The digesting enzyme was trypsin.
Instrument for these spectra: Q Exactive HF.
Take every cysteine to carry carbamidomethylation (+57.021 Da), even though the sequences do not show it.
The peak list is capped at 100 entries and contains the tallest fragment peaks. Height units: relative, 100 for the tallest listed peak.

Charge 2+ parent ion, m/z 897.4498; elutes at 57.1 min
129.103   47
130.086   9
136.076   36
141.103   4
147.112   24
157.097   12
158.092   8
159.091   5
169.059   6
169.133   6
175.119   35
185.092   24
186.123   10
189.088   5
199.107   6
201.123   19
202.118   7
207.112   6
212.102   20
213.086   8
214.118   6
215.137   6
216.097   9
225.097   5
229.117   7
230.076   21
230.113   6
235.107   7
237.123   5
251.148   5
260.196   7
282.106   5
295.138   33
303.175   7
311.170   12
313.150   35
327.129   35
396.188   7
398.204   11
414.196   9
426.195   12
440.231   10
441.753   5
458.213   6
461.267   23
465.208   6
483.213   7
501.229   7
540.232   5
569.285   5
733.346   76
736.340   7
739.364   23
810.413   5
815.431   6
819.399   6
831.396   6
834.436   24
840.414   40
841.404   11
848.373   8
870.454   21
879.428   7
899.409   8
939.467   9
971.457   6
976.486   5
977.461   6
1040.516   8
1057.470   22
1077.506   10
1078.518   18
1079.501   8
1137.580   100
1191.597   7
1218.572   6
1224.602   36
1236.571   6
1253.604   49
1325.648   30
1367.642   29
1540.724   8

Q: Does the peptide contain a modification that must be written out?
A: None to report.

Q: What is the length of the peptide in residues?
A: It contains 17 residues.

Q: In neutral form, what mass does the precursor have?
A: Evaluating 2 × (m/z − 1.00728) gives 1792.885 Da.

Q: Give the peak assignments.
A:
147.11	y1 +K
260.20	y2 +L
461.27	y4 +SN
739.36	y6 +YD
840.41	y7 +T
939.47	y8 +V
1040.52	y9 +T
1137.58	y10 +P
569.29	y10^2
1224.60	y11 +S
1325.65	y12 +T
1540.72	y14 +SQ
819.40	y15^2 +P
157.10	b2 +GV
1218.57	b12
130.09	y1-NH3
810.41	y15-H2O^2
129.10	a2
295.14	internal-PSQ-H2O
313.15	internal-PSQ
414.20	internal-PSQT
501.23	internal-PSQTS
136.08	Imm-Y

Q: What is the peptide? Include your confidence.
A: GVPSQTSPTVTYDSNLK
Reliability: 0.99

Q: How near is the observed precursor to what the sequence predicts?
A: The mass error is +0.4 ppm, as the calculated m/z is 897.4494.

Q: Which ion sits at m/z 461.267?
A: The signal at m/z 461.267 is annotated y4: the last 4 residues (SNLK), charge 1+.